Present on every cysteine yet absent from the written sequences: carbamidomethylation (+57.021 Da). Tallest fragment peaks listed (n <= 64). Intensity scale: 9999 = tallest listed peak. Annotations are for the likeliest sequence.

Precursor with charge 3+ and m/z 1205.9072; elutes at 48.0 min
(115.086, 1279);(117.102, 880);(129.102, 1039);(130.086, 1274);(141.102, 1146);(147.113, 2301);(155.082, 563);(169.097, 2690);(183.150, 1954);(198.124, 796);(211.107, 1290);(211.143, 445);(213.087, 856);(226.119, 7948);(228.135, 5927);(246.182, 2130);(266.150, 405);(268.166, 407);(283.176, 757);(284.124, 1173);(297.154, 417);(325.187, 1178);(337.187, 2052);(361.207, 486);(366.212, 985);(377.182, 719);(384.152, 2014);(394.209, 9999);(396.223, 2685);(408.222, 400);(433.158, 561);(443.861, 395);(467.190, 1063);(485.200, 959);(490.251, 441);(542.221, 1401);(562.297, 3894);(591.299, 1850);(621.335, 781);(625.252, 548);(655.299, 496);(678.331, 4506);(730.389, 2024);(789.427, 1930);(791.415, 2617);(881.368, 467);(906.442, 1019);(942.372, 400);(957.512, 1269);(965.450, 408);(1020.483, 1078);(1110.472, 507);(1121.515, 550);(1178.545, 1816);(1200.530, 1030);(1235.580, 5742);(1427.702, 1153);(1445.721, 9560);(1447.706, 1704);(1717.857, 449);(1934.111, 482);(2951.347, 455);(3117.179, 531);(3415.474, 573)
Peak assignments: 147.113 is y1 +K | 246.182 is y2 +V | 361.207 is y3 +D | 490.251 is y4 +E | 591.299 is y5 +T | 678.331 is y6 +S | 791.415 is y7 +L | 906.442 is y8 +D | 1020.483 is y9 +N | 1178.545 is y11 +GT | 1235.580 is y12 +G | 1445.721 is y14 +PL | 965.450 is y19++ | 228.135 is b2 +VQ | 325.187 is b3 +P | 396.223 is b4 +A | 621.335 is b6 +PQ | 789.427 is b8 +PA | 957.512 is b10 +PA | 129.102 is y1-H2O | 130.086 is y1-NH3 | 1427.702 is y14-H2O | 211.107 is b2-NH3 | 141.102 is internal PA-CO | 155.082 is internal PG | 169.097 is internal PA | 183.150 is internal PL-CO | 198.124 is internal QP-CO | 211.143 is internal PL | 213.087 is internal PD | 226.119 is internal QP | 266.150 is internal PAP | 268.166 is internal PLG | 284.124 is internal PGE | 297.154 is internal QPA | 337.187 is internal PAPA | 384.152 is internal PDGN | 394.209 is internal QPAP | 433.158 is internal STED | 485.200 is internal PDGNT | 542.221 is internal PGESGN | 562.297 is internal PAPQPA
Proposed peptide: VQPAPQPAPAPGESGNTSPDGNTPLGGTNDLSTEDVK (confident)
Modifications: none
Share of listed intensity explained: 85%
Backbone bonds with an ion: 19 of 36

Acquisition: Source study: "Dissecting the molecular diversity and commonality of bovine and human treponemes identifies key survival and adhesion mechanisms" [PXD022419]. Sample details: material: cell pellet. Protein digestion was performed with trypsin. Data acquired on Q Exactive.